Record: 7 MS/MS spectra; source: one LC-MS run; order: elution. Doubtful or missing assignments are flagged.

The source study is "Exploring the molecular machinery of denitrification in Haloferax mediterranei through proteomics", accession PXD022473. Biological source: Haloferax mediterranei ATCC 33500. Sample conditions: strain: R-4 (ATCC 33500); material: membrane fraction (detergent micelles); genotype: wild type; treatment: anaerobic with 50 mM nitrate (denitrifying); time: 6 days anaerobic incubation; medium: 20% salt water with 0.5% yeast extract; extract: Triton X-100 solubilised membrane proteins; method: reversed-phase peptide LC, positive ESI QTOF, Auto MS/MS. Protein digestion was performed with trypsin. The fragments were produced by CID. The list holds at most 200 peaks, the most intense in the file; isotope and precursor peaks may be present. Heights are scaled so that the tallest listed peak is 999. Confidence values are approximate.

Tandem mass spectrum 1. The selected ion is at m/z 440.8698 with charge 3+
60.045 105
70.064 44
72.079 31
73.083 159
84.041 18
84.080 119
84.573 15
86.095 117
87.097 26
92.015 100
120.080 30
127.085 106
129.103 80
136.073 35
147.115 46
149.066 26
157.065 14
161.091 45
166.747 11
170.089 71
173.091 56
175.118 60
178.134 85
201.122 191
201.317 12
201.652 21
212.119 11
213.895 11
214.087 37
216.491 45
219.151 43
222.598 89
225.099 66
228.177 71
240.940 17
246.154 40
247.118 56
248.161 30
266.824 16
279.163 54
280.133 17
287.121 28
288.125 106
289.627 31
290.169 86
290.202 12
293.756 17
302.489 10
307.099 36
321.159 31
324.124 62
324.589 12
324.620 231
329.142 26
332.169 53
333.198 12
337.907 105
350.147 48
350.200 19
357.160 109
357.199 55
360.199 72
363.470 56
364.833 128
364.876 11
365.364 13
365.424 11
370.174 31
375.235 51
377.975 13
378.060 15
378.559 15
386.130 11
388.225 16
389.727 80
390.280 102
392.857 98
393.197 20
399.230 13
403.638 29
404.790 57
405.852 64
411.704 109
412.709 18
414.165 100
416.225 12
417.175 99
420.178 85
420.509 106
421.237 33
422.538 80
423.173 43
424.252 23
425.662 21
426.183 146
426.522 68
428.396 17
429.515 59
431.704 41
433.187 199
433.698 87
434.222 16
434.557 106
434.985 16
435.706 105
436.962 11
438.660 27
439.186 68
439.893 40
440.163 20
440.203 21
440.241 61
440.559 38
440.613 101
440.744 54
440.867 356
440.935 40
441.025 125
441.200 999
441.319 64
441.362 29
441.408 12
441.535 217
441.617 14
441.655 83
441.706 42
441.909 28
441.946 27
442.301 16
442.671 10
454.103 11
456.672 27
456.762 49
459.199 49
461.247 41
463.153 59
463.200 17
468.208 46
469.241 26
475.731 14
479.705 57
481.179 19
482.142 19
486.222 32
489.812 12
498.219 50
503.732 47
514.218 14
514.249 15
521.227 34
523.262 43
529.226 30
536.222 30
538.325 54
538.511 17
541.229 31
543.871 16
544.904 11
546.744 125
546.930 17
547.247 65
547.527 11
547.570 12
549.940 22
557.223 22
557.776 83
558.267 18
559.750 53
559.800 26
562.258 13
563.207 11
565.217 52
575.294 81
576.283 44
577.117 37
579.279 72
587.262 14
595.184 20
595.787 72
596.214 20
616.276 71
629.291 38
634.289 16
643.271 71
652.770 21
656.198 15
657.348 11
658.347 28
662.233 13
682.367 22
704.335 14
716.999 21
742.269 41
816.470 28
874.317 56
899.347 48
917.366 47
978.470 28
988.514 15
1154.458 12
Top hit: DIPAPDVNTGQR and a calcium ion in place of two protons (+37.947 Da), position not fixed by the fragments (tentative, 40%)
Peak annotations: 70.064 [imm P]; 72.079 [imm V]; 86.095 [imm L/I]; 87.097 [imm L/I 13C]; 175.118 [y1]; 201.122 [a2]; 360.199 [y3]; 364.833 [y10^3]; 414.165 [y7^2]; 440.867 [precursor^3]; 461.247 [y4]; 498.219 [y9^2]; 546.744 [y10^2]; 547.247 [y10^2 13C]; 558.267 [y5-17]; 575.294 [y5]

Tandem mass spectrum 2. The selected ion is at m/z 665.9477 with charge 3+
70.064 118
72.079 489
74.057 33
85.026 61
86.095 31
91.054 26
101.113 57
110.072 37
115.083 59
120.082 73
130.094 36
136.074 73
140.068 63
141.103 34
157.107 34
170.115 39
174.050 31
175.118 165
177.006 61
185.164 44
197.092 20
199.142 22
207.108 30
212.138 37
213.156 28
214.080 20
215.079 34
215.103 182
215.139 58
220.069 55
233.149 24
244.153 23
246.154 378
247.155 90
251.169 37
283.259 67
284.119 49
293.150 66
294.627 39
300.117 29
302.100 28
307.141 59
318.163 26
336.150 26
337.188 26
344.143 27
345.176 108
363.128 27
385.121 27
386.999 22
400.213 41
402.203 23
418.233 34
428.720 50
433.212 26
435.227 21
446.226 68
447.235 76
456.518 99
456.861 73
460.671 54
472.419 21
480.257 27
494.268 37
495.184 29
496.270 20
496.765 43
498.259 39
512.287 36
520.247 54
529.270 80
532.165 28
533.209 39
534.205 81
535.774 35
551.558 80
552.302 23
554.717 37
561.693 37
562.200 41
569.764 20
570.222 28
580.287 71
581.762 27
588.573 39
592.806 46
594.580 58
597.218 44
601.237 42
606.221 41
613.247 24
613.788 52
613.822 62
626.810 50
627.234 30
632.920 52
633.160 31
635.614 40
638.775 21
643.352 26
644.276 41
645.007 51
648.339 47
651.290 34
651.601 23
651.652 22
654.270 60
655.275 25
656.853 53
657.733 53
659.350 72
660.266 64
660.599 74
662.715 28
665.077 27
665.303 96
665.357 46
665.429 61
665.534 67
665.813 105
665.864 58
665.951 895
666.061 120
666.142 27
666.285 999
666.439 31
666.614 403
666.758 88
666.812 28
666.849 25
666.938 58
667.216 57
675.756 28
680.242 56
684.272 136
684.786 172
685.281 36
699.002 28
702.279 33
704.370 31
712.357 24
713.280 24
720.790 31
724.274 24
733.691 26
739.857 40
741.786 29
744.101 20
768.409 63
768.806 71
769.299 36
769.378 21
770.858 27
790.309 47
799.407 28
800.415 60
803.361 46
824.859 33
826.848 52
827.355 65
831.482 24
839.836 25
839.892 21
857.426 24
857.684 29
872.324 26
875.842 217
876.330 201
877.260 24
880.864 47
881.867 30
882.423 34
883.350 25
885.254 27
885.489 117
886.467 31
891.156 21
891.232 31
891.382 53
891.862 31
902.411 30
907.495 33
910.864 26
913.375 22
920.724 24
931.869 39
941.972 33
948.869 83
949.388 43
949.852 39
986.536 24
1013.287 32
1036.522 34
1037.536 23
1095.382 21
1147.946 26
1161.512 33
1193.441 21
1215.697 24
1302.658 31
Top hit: VDEGLDPAC(cam)VVNC(cam)PADAR + a calcium ion in place of two protons (+37.947 Da) (site open) (tentative, 40%)
Peak annotations: 70.064 [imm P]; 72.079 [imm V]; 86.095 [imm L/I]; 157.107 [y1-18]; 175.118 [y1]; 197.092 [b2-18]; 215.103 [b2]; 246.154 [y2]; 247.155 [y2 13C]; 302.100 [int DEG]; 336.150 [y6-18^2]; 344.143 [b3]; 529.270 [y5]; 594.580 [y16^3]; 632.920 [y17^3]; 660.266 [precursor-17^3]; 660.599 [precursor-17^3 13C]; 741.786 [y13^2]; 803.361 [y7]; 826.848 [y15^2]; 827.355 [y15^2 13C]; 891.382 [y16^2]; 902.411 [y8]; 948.869 [y17^2]; 1161.512 [y10]

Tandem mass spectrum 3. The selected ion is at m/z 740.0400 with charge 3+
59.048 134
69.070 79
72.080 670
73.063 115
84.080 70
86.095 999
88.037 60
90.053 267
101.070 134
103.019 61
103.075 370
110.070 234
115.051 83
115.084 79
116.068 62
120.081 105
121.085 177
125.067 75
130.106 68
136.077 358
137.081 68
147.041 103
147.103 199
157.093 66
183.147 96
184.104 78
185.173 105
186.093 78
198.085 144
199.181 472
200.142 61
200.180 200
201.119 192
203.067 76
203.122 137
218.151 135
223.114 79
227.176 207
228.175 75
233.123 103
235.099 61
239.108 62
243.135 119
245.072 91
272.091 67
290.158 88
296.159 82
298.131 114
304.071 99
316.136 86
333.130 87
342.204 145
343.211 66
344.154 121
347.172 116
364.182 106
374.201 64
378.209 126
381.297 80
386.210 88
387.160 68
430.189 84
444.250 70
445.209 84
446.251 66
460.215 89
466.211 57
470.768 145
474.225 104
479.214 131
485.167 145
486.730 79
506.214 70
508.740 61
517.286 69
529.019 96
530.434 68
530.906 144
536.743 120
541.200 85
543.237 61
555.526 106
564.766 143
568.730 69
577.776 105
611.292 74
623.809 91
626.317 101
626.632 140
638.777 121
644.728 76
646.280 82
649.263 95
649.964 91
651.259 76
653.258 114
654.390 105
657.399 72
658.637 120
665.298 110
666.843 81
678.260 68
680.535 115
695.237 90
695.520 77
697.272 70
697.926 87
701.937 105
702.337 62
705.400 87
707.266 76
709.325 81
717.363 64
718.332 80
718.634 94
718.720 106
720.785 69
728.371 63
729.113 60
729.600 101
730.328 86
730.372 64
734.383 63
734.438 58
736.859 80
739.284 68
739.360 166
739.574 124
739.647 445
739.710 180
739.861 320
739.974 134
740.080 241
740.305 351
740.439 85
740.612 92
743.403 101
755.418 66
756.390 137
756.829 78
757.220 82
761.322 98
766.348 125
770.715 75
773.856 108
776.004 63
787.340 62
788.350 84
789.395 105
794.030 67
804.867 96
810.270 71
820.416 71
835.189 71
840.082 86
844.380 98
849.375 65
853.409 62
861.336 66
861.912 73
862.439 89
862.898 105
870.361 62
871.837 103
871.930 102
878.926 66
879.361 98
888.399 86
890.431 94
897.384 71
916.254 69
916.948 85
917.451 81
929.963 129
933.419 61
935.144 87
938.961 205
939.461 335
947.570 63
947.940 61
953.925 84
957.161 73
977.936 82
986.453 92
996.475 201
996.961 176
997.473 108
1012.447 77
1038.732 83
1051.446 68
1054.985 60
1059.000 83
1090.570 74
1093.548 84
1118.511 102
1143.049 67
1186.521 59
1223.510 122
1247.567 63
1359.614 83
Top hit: none found

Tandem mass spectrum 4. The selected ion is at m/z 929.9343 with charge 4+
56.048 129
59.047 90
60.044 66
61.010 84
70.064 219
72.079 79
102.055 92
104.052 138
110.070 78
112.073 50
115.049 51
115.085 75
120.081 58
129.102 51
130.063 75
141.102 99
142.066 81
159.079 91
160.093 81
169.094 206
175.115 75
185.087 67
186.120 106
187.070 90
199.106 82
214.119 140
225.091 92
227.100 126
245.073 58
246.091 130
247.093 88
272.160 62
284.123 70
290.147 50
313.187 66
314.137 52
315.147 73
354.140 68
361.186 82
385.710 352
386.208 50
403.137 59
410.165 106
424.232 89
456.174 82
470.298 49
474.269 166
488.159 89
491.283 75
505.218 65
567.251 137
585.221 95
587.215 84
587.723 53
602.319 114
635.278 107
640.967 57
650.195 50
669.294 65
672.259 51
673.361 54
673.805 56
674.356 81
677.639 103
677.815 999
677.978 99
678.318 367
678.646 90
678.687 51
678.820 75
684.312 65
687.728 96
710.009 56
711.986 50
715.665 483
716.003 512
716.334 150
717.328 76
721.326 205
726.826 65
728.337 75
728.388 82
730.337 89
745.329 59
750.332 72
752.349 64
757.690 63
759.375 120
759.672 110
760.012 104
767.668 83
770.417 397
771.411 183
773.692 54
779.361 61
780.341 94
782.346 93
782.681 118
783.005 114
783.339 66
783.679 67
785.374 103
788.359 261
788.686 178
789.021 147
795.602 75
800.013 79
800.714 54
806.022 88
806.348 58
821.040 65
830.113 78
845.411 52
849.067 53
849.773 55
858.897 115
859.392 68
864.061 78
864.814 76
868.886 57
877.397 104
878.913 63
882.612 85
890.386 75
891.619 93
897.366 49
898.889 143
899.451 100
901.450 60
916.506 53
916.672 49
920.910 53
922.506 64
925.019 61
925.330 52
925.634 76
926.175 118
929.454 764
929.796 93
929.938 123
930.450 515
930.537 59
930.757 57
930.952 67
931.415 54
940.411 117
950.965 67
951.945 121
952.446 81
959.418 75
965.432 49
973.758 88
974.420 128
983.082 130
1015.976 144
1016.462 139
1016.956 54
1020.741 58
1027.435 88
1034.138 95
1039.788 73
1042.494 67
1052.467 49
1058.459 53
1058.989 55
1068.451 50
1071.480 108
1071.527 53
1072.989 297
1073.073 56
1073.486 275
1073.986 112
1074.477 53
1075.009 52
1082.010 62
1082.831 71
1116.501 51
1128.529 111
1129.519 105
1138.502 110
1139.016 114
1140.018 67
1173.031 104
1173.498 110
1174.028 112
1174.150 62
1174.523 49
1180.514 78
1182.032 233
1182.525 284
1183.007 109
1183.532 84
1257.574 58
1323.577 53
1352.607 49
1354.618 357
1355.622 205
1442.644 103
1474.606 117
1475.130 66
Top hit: NVTHN(deam)GC(cam)GHILHDLFWQNMSPEGGDEPAGALADR (good, 85%)
Peak annotations: 60.044 [imm S]; 70.064 [imm P]; 72.079 [imm V]; 102.055 [imm E]; 104.052 [imm M]; 110.070 [imm H]; 115.049 [int GG]; 120.081 [imm F]; 186.120 [a2]; 187.070 [int EG]; 214.119 [b2]; 246.091 [int NM]; 284.123 [int PEG]; 290.147 [y2]; 313.187 [int AGAL]; 315.147 [int WQ]; 354.140 [int THN(deam)]; 361.186 [y3]; 385.710 [y8^2]; 456.174 [int PEGGD]; 474.269 [y4]; 567.251 [b5]; 602.319 [y6]; 669.294 [y14-17^2]; 673.361 [y7]; 677.639 [b17^3]; 677.815 [y14^2]; 677.978 [b17^3 13C]; 678.318 [y14^2 13C]; 678.820 [y14^2 13C2]; 715.665 [b18^3]; 716.003 [b18^3 13C]; 716.334 [b18^3 13C2]; 721.326 [y15^2]; 770.417 [y8]; 785.374 [b14^2]; 788.359 [b20^3]; 788.686 [b20^3 13C]; 789.021 [b20^3 13C2]; 858.897 [b15^2]; 859.392 [b15^2 13C]; 898.889 [y18-18^2]; 899.451 [y9]; 951.945 [b16^2]; 952.446 [b16^2 13C]; 983.082 [b26^3]; 1015.976 [b17^2]; 1072.989 [b18^2]; 1073.486 [b18^2 13C]; 1073.986 [b18^2 13C2]; 1128.529 [y12]; 1138.502 [b19^2]; 1173.031 [b20-18^2]; 1173.498 [b20-17^2]; 1182.032 [b20^2]; 1182.525 [b20^2 13C]; 1257.574 [y13]; 1323.577 [b23^2]; 1354.618 [y14]; 1355.622 [y14 13C]

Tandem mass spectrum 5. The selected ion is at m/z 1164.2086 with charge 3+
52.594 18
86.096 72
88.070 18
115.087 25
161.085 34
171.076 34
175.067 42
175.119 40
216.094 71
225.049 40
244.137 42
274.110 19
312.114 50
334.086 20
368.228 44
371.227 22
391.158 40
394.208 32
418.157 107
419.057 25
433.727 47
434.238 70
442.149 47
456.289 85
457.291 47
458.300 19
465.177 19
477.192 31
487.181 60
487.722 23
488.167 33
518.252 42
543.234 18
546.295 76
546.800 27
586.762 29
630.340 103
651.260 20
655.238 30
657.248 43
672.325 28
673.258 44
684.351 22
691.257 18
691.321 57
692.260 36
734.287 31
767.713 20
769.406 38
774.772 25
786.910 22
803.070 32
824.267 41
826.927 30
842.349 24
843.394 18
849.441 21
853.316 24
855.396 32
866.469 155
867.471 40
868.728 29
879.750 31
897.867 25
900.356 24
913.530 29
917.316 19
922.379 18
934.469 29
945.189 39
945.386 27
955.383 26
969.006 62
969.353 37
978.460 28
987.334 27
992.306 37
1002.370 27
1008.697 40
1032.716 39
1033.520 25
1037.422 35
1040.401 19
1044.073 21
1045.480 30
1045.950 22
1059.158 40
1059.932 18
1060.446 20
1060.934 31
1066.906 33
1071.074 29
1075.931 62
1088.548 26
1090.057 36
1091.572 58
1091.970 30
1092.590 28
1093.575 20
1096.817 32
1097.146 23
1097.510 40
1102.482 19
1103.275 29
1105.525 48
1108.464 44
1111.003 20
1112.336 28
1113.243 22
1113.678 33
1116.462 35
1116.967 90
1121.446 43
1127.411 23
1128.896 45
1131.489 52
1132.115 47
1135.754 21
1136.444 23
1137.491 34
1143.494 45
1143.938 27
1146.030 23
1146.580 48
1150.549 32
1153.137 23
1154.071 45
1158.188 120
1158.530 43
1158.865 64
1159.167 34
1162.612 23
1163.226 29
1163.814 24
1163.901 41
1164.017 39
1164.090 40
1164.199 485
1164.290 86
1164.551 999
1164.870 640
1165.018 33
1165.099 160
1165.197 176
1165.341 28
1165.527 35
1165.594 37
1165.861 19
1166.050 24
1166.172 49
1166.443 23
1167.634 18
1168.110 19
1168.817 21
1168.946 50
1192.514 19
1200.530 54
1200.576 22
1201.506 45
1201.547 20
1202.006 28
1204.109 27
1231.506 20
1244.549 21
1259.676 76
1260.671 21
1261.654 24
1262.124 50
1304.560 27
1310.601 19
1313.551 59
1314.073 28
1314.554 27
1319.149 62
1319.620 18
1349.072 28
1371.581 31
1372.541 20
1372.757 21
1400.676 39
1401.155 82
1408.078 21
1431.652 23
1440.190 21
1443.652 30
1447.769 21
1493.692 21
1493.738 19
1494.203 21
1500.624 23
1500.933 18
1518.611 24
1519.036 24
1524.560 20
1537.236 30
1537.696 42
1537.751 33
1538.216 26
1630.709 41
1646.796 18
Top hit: SDNTSWYDDDILLEALNDLPAPQPPTDAPLR, carrying a calcium ion in place of two protons (+37.947 Da) at an undetermined site (tentative, 40%)
Peak annotations: 86.096 [imm L/I]; 175.119 [y1]; 368.228 [y3-17]; 394.208 [int PAPQ]; 418.157 [b4]; 456.289 [y4]; 457.291 [y4 13C]; 465.177 [int WYD]; 487.181 [b5-18]; 488.167 [b5-17]; 546.295 [y10^2]; 546.800 [y10^2 13C]; 630.340 [y12^2]; 673.258 [b6-18]; 691.257 [b6]; 769.406 [y7]; 849.441 [y8-17]; 866.469 [y8]; 867.471 [y8 13C]; 969.353 [b8]; 1033.520 [y19^2]; 1090.057 [y20^2]; 1091.572 [y10]; 1146.580 [y21^2]; 1158.188 [precursor-18^3]; 1158.530 [precursor-18^3 13C]; 1158.865 [precursor-18^3 13C2]; 1164.199 [precursor^3]; 1204.109 [y22^2]; 1259.676 [y12]; 1260.671 [y12 13C]; 1310.601 [y24-17^2]; 1319.149 [y24^2]; 1372.757 [y13]; 1400.676 [y25^2]; 1493.692 [y26^2]; 1494.203 [y26^2 13C]; 1537.236 [y27^2]

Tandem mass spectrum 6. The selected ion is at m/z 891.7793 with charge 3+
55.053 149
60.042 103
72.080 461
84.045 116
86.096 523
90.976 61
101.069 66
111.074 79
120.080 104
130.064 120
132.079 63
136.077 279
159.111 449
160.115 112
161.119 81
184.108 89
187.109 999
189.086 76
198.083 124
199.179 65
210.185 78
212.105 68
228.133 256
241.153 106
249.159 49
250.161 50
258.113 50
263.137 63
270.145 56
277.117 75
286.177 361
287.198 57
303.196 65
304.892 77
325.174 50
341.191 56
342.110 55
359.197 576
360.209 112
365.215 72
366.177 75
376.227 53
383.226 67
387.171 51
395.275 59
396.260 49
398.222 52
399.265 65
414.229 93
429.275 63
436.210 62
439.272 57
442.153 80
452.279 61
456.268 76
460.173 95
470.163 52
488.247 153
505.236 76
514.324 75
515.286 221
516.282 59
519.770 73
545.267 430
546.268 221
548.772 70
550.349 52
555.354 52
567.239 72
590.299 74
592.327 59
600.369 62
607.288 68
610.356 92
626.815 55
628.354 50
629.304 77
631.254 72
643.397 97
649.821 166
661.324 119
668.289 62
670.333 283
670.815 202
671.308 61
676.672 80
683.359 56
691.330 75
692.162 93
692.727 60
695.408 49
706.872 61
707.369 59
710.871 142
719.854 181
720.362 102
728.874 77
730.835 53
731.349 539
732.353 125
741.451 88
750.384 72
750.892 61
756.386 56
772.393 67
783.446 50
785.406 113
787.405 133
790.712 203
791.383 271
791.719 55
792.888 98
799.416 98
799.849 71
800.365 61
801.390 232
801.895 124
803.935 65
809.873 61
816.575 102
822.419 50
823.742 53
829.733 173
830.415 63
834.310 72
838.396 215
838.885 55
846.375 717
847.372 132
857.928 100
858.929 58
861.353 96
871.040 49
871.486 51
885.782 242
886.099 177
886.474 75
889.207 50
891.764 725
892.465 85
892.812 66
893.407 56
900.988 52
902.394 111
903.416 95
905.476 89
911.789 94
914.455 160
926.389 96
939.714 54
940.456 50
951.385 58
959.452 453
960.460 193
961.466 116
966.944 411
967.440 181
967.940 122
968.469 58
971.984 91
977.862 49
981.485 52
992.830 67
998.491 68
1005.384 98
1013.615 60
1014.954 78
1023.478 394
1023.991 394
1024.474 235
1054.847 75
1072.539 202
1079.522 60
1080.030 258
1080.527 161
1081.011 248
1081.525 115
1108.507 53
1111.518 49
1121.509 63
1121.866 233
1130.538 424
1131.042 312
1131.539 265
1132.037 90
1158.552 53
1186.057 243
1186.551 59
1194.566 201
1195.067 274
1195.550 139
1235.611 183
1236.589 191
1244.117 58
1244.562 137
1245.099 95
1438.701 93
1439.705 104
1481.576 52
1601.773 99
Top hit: SVVQTLLEQGFDVYLIDWGEPSR plus a sodium ion in place of a proton (+21.982 Da), site not determined (good, 90%)
Peak annotations: 72.080 [imm V]; 84.045 [imm E-18]; 86.096 [imm L/I]; 120.080 [imm F]; 136.077 [imm Y]; 159.111 [a2]; 160.115 [a2 13C]; 187.109 [b2]; 228.133 [int VQ]; 263.137 [int VY]; 286.177 [b3]; 341.191 [y3-18]; 359.197 [y3]; 366.177 [y6^2]; 414.229 [b4]; 470.163 [int QGFD(na)]; 488.247 [y4]; 515.286 [b5]; 545.267 [y5]; 546.268 [y5 13C]; 600.369 [a6]; 610.356 [b6-18]; 628.354 [b6]; 731.349 [y6]; 732.353 [y6 13C]; 741.451 [b7]; 809.873 [y13^2]; 838.396 [y14^2]; 846.375 [y7]; 847.372 [y7 13C]; 885.782 [precursor-18^3]; 886.099 [precursor-17^3]; 893.407 [y15-18^2]; 959.452 [y8]; 960.460 [y8 13C]; 961.466 [y8 13C2]; 966.944 [y16^2]; 967.440 [y16^2 13C]; 967.940 [y16^2 13C2]; 1014.954 [y17-17^2]; 1023.478 [y17^2]; 1072.539 [y9]; 1080.030 [y18^2]; 1080.527 [y18^2 13C]; 1130.538 [y19^2]; 1131.042 [y19^2 13C]; 1131.539 [y19^2 13C2]; 1132.037 [y19^2 13C3]; 1186.057 [y20-17^2]; 1186.551 [y20-17^2 13C]; 1194.566 [y20^2]; 1195.067 [y20^2 13C]; 1235.611 [y10]; 1244.117 [y21^2]; 1438.701 [b13]; 1439.705 [b13 13C]; 1601.773 [b14]

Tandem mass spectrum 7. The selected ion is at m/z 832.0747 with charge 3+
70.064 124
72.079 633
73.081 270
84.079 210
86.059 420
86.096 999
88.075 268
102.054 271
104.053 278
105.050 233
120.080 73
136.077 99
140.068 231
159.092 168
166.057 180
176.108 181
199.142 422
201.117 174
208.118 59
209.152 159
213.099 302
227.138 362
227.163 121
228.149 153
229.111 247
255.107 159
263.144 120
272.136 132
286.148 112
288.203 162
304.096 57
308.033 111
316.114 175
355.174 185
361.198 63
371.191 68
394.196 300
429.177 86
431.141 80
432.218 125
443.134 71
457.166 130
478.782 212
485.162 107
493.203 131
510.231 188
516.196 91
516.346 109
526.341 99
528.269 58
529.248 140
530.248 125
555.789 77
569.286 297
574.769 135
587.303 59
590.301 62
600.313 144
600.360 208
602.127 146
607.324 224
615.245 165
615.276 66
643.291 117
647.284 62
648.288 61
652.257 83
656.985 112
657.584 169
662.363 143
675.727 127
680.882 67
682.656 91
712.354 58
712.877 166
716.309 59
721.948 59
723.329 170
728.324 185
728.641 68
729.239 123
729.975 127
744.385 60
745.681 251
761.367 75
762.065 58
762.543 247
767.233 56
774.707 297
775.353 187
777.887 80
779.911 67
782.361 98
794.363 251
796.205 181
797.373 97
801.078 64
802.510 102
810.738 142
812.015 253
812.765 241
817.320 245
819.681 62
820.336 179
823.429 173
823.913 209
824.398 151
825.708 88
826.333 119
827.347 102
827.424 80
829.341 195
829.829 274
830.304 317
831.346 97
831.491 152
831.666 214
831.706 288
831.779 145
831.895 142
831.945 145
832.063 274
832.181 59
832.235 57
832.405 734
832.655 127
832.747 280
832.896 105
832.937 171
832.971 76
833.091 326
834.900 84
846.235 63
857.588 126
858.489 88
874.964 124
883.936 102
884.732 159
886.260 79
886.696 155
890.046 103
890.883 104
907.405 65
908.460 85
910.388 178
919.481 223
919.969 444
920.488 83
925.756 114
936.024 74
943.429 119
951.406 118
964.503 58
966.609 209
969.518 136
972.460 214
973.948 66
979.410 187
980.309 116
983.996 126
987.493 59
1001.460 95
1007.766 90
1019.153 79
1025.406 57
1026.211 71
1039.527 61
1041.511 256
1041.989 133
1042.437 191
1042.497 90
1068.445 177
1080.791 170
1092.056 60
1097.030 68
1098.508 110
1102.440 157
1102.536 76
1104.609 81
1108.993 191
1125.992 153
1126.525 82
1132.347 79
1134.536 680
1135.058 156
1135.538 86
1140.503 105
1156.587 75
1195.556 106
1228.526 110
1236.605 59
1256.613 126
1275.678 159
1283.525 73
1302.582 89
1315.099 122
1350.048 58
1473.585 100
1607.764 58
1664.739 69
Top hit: (+26)-ISWDEALTEIAEHVVDEVEAGR (speculative, 35%)
Peak annotations: 72.079 [imm V]; 86.096 [imm L/I]; 102.054 [imm E]; 159.092 [imm W]; 199.142 [a2]; 227.138 [b2]; 286.148 [y3-17]; 316.114 [int DEA]; 432.218 [y4]; 510.231 [b4-18]; 555.789 [y10^2]; 643.291 [y6-17]; 712.354 [y13^2]; 728.324 [b6]; 761.367 [b13^2]; 775.353 [y7]; 883.936 [y16^2]; 919.481 [y17^2]; 983.996 [y18^2]; 1041.511 [y19^2]; 1134.536 [y20^2]